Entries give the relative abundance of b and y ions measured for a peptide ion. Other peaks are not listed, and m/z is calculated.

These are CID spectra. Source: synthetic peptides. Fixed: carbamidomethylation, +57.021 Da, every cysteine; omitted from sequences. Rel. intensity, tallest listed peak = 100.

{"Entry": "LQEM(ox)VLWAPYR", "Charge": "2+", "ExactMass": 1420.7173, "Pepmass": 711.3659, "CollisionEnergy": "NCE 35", "peaks": [[242.1499, 6, "b2"], [338.1823, 2, "y2"], [371.1925, 3, "b3"], [403.2214, 1, "y6++"], [435.2350, 73, "y3"], [506.2722, 100, "y4"], [518.2279, 4, "b4"], [526.2733, 1, "y8++"], [590.7946, 3, "y9++"], [617.2963, 13, "b5"], [654.8239, 4, "y10++"], [692.3515, 59, "y5"], [730.3804, 20, "b6"], [805.4355, 34, "y6"], [904.5040, 11, "y7"], [916.4597, 55, "b7"], [987.4968, 45, "b8"], [1051.5393, 9, "y8"], [1084.5496, 1, "b9"], [1180.5819, 31, "y9"], [1247.6129, 4, "b10"], [1308.6405, 1, "y10"]]}

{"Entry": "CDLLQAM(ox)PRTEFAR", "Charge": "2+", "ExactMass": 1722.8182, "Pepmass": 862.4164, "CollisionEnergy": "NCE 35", "peaks": [[246.1561, 1, "y2"], [276.0649, 2, "b2"], [389.1489, 7, "b3"], [393.2245, 8, "y3"], [438.7379, 1, "y7++"], [502.2330, 3, "b4"], [512.2557, 2, "y8++"], [522.2671, 2, "y4"], [611.8035, 2, "y10++"], [623.3148, 4, "y5"], [630.2916, 3, "b5"], [701.3287, 2, "b6"], [724.8876, 100, "y12++"], [739.8420, 6, "b12++"], [775.3605, 2, "b13++"], [782.4011, 3, "y13++"], [848.3641, 4, "b7"], [876.4686, 5, "y7"], [945.4169, 1, "b8"], [1023.5040, 2, "y8"], [1094.5411, 1, "y9"], [1101.5179, 2, "b9"], [1202.5657, 1, "b10"], [1222.5997, 1, "y10"], [1331.6083, 8, "b11"], [1335.6838, 1, "y11"], [1448.7678, 1, "y12"], [1478.6766, 1, "b12"], [1549.7137, 5, "b13"]]}

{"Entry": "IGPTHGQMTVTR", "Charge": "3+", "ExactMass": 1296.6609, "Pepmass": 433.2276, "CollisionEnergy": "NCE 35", "peaks": [[171.1128, 10, "b2"], [175.1190, 2, "y1"], [188.1212, 1, "y3++"], [238.6450, 1, "y4++"], [253.6397, 1, "b5++"], [268.1656, 1, "b3"], [276.1666, 4, "y2"], [282.1505, 1, "b6++"], [304.1653, 2, "y5++"], [346.1797, 7, "b7++"], [368.1945, 1, "y6++"], [369.2133, 2, "b4"], [375.2350, 9, "y3"], [396.7053, 2, "y7++"], [411.7000, 3, "b8++"], [462.2238, 3, "b9++"], [465.2347, 8, "y8++"], [476.2827, 12, "y4"], [506.2722, 3, "b5"], [511.7580, 3, "b10++"], [515.7585, 5, "y9++"], [562.2819, 1, "b11++"], [563.2936, 2, "b6"], [564.2849, 76, "y10++"], [592.7957, 100, "y11++"], [607.3232, 7, "y5"], [691.3522, 2, "b7"], [735.3818, 1, "y6"], [792.4033, 2, "y7"], [822.3927, 1, "b8"], [923.4404, 1, "b9"], [929.4622, 1, "y8"], [1022.5088, 1, "b10"], [1030.5099, 1, "y9"]]}

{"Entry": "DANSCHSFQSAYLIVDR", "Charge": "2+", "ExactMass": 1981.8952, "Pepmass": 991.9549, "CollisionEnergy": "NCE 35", "peaks": [[290.1459, 1, "y2"], [388.1463, 2, "b4"], [389.2143, 9, "y3"], [460.1718, 2, "b8++"], [502.2984, 17, "y4"], [524.2010, 1, "b9++"], [548.1769, 2, "b5"], [567.7171, 2, "b10++"], [603.2357, 4, "b11++"], [606.3246, 2, "y10++"], [615.3824, 21, "y5"], [684.7673, 5, "b12++"], [685.2358, 11, "b6"], [718.3701, 9, "y12++"], [741.3093, 5, "b13++"], [772.2679, 17, "b7"], [778.4457, 16, "y6"], [797.8514, 8, "b14++"], [798.3854, 7, "y13++"], [841.9014, 19, "y14++"], [849.4828, 15, "y7"], [898.9229, 14, "y15++"], [934.4414, 100, "y16++"], [936.5149, 35, "y8"], [1047.3949, 12, "b9"], [1064.5735, 22, "y9"], [1134.4269, 6, "b10"], [1205.4640, 6, "b11"], [1211.6418, 29, "y10"], [1298.6740, 37, "y11"], [1368.5273, 8, "b12"], [1435.7328, 16, "y12"], [1481.6115, 12, "b13"], [1594.6954, 13, "b14"], [1595.7634, 6, "y13"], [1682.7955, 1, "y14"], [1693.7639, 5, "b15"], [1808.7908, 16, "b16"]]}

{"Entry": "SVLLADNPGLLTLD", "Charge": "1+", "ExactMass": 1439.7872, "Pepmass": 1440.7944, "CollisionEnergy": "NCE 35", "peaks": [[461.2606, 1, "y4"], [484.3130, 1, "b5"], [574.3447, 1, "y5"], [599.3399, 1, "b6"], [631.3661, 2, "y6"], [713.3828, 3, "b7"], [728.4189, 75, "y7"], [810.4356, 4, "b8"], [842.4618, 15, "y8"], [867.4570, 7, "b9"], [957.4888, 4, "y9"], [980.5411, 48, "b10"], [1028.5259, 10, "y10"], [1093.6252, 100, "b11"], [1141.6100, 13, "y11"], [1194.6729, 64, "b12"], [1254.6940, 16, "y12"], [1307.7570, 100, "b13"]]}

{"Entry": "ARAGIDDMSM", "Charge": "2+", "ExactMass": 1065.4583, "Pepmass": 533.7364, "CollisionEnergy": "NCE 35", "peaks": [[150.0583, 1, "y1"], [228.1455, 11, "b2"], [235.1477, 1, "b5++"], [237.0903, 56, "y2"], [299.1826, 3, "b3"], [350.1747, 10, "b7++"], [356.2041, 7, "b4"], [368.1308, 21, "y3"], [415.6949, 11, "b8++"], [459.2109, 67, "b9++"], [469.2881, 41, "b5"], [483.1578, 21, "y4"], [498.2179, 14, "y9++"], [584.3151, 26, "b6"], [598.1848, 9, "y5"], [699.3420, 16, "b7"], [711.2688, 6, "y6"], [768.2903, 4, "y7"], [830.3825, 100, "b8"], [839.3274, 17, "y8"], [917.4146, 63, "b9"], [995.4285, 1, "y9"]]}

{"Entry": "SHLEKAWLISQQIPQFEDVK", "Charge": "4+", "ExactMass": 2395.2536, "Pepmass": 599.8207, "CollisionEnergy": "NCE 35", "peaks": [[181.1077, 1, "y3++"], [199.1115, 1, "b5+++"], [225.0982, 1, "b2"], [245.6290, 1, "y4++"], [246.1812, 2, "y2"], [284.8169, 1, "b7+++"], [298.1635, 1, "b5++"], [319.1632, 1, "y5++"], [322.5116, 1, "b8+++"], [338.1823, 1, "b3"], [360.2063, 1, "b9+++"], [361.2082, 1, "y3"], [383.1925, 1, "y6++"], [389.2170, 1, "b10+++"], [431.7189, 28, "y7++"], [431.9032, 28, "b11+++"], [467.2249, 1, "b4"], [474.5894, 27, "b12+++"], [483.2638, 1, "b8++"], [488.2609, 2, "y8++"], [490.2508, 1, "y4"], [512.2841, 1, "b13+++"], [539.8058, 3, "b9++"], [544.6350, 1, "b14+++"], [552.2902, 1, "y9++"], [583.3218, 2, "b10++"], [616.3195, 1, "y10++"], [637.3192, 1, "y5"], [644.0193, 1, "y16+++"], [647.3511, 8, "b11++"], [659.8355, 1, "y11++"], [666.3569, 1, "b6"], [679.3582, 1, "b17+++"], [711.3804, 100, "b12++"], [716.3776, 1, "y12++"], [717.7005, 1, "b18+++"], [724.7281, 1, "y18+++"], [765.3777, 1, "y6"], [767.9225, 38, "b13++"], [770.4145, 1, "y19+++"], [816.4489, 1, "b14++"], [852.4363, 1, "b7"], [862.4305, 65, "y7"], [965.5203, 1, "b8"], [965.5253, 1, "y16++"], [975.5146, 1, "y8"], [1076.0471, 1, "b18++"], [1078.6044, 1, "b9"], [1086.5886, 1, "y18++"], [1103.5731, 1, "y9"], [1165.6365, 1, "b10"], [1293.6949, 1, "b11"]]}

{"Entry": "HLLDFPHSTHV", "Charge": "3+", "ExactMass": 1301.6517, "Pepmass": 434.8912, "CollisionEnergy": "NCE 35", "peaks": [[126.0788, 1, "b2++"], [222.1161, 1, "y4++"], [240.1343, 1, "b4++"], [251.1503, 28, "b2"], [255.1452, 4, "y2"], [290.6455, 48, "y5++"], [339.1719, 19, "y6++"], [356.1928, 2, "y3"], [362.1949, 9, "b6++"], [364.2343, 3, "b3"], [412.7061, 100, "y7++"], [443.2249, 8, "y4"], [470.2196, 6, "y8++"], [474.2403, 2, "b8++"], [479.2613, 61, "b4"], [524.7642, 3, "b9++"], [526.7616, 32, "y9++"], [580.2838, 14, "y5"], [583.3036, 19, "y10++"], [593.2936, 31, "b10++"], [626.3297, 14, "b5"], [677.3365, 9, "y6"], [723.3824, 3, "b6"], [824.4050, 1, "y7"], [860.4413, 1, "b7"], [939.4319, 2, "y8"], [947.4734, 1, "b8"], [1048.5210, 1, "b9"], [1052.5160, 1, "y9"]]}

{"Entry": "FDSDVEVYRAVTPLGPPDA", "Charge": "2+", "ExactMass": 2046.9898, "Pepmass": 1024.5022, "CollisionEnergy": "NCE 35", "peaks": [[302.1347, 2, "y3"], [350.1347, 1, "b3"], [399.1874, 21, "y4"], [456.2089, 18, "y5"], [465.1616, 1, "b4"], [547.3036, 1, "y11++"], [564.2300, 1, "b5"], [569.2930, 2, "y6"], [641.3091, 1, "b11++"], [666.3457, 96, "y7"], [678.3695, 3, "y13++"], [693.2726, 2, "b6"], [740.3594, 1, "b13++"], [742.8908, 1, "y14++"], [767.3934, 90, "y8"], [792.3410, 4, "b7"], [792.4250, 4, "y15++"], [796.9014, 1, "b14++"], [825.4121, 1, "b15++"], [866.4618, 4, "y9"], [873.9385, 3, "b16++"], [893.4545, 1, "y17++"], [922.4649, 2, "b17++"], [937.4989, 8, "y10"], [950.9680, 1, "y18++"], [955.4044, 4, "b8"], [979.9783, 3, "b18++"], [1093.6000, 11, "y11"], [1111.5055, 8, "b9"], [1182.5426, 6, "b10"], [1256.6633, 11, "y12"], [1281.6110, 89, "b11"], [1355.7318, 4, "y13"], [1382.6587, 100, "b12"], [1479.7114, 1, "b13"], [1484.7744, 4, "y14"], [1583.8428, 1, "y15"], [1592.7955, 14, "b14"], [1649.8170, 12, "b15"], [1746.8698, 1, "b16"], [1785.9017, 1, "y17"]]}

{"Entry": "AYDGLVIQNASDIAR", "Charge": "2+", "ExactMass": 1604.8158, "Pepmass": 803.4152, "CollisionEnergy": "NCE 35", "peaks": [[235.1077, 1, "b2"], [246.1561, 4, "y2"], [350.1347, 2, "b3"], [359.2401, 9, "y3"], [407.1561, 2, "b4"], [437.7225, 1, "y8++"], [474.2671, 25, "y4"], [494.2645, 1, "y9++"], [520.2402, 13, "b5"], [543.7988, 1, "y10++"], [561.2991, 21, "y5"], [600.3408, 1, "y11++"], [619.3086, 30, "b6"], [628.8515, 4, "y12++"], [632.3362, 19, "y6"], [686.3650, 6, "y13++"], [732.3926, 26, "b7"], [746.3792, 40, "y7"], [767.8966, 2, "y14++"], [860.4512, 14, "b8"], [874.4377, 64, "y8"], [974.4942, 9, "b9"], [987.5218, 100, "y9"], [1045.5312, 12, "b10"], [1086.5902, 51, "y10"], [1132.5634, 16, "b11"], [1199.6743, 3, "y11"], [1247.5902, 8, "b12"], [1256.6957, 5, "y12"], [1360.6743, 11, "b13"], [1371.7227, 2, "y13"], [1431.7114, 12, "b14"], [1534.7860, 1, "y14"]]}

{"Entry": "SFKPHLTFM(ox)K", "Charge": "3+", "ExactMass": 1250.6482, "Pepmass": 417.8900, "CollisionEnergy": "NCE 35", "peaks": [[147.1128, 1, "y1"], [182.1050, 1, "b3++"], [221.1120, 1, "y3++"], [235.1077, 12, "b2"], [271.6358, 1, "y4++"], [294.1482, 2, "y2"], [299.1608, 13, "b5++"], [328.1778, 9, "y5++"], [355.7029, 10, "b6++"], [363.2027, 8, "b3"], [396.7073, 100, "y6++"], [406.2267, 7, "b7++"], [441.2166, 8, "y3"], [445.2336, 17, "y7++"], [460.2554, 2, "b4"], [479.7609, 3, "b8++"], [509.2811, 37, "y8++"], [542.2643, 26, "y4"], [553.2786, 10, "b9++"], [582.8154, 9, "y9++"], [597.3143, 18, "b5"], [655.3484, 11, "y5"], [710.3984, 1, "b6"], [792.4073, 4, "y6"], [811.4461, 1, "b7"], [889.4600, 2, "y7"], [958.5145, 1, "b8"]]}